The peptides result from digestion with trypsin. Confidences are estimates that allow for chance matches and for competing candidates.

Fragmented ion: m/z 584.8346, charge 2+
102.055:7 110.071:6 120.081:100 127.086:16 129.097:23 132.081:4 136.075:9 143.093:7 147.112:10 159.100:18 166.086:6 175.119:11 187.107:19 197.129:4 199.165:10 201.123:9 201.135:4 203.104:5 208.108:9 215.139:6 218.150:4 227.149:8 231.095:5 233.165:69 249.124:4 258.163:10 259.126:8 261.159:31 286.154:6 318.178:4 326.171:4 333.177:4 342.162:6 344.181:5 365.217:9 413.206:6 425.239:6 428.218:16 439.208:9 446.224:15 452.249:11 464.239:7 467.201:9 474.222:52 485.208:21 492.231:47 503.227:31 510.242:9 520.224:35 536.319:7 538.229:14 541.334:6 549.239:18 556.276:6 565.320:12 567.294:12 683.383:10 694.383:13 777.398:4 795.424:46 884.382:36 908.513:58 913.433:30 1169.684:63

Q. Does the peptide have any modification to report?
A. No, nothing to report.

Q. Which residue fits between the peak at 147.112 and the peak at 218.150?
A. A residue mass of 71.037, that of alanine (A), matches the observed gap of 71.038.

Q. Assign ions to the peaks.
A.
120.081,imm(F)
233.165,a2
908.513,y8
795.424,y7
261.159,b2
694.383,y6
452.249,y4
147.112,y1
365.217,y3
201.123,y2-NH3
102.055,imm(E)
344.181,int(LTE)
218.150,y2
326.171,int(LTE-H2O)

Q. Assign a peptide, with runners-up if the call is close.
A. FLLTELSFAK
Confidence in the match: secure

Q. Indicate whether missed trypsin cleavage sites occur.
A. Zero missed sites.

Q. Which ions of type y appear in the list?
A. y1, y2, y3, y4, y6, y7 and y8.